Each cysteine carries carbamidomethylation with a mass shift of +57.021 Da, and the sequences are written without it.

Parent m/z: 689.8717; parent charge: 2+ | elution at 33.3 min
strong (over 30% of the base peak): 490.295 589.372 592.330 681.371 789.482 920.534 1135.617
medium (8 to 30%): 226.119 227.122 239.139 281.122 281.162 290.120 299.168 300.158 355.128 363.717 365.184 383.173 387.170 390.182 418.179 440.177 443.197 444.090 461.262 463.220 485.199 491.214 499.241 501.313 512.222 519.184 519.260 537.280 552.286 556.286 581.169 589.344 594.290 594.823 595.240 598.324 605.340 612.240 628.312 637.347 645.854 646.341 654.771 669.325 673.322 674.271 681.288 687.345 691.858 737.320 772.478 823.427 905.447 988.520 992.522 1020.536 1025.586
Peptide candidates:
1. ATATNMTVVTTLR, highly likely, 90%
Error: +0.2 ppm; Matched intensity: 35%; Bond coverage: 5 of 12; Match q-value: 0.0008; Protein: Type IV secretory pathway, VirB9 channel protein (CCNA_02503, A0A0H3CCA3); Taxon: Caulobacter vibrioides; Order not shown by the fragments: A1-A3, T4-N5, T7-V8, T10-R13
Assignments: b3-H2O = 226.119 | internal-ATNM = 418.179 | y4 = 490.295 | y5 = 589.372 | y11-H2O 2+ = 594.823 | b7-NH3 = 674.271 | parent-NH3 2+ = 681.371 | y7 = 789.482 | y8 = 920.534 | y10 = 1135.617

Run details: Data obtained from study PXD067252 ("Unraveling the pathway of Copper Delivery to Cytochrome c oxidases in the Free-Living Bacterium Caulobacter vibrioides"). Source species: Caulobacter vibrioides NA1000. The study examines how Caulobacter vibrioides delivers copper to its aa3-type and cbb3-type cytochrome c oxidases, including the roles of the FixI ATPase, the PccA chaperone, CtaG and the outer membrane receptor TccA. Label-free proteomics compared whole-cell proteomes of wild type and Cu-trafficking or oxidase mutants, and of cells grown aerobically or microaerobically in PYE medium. The proteins were cleaved with trypsin. The spectra were recorded on timsTOF Pro.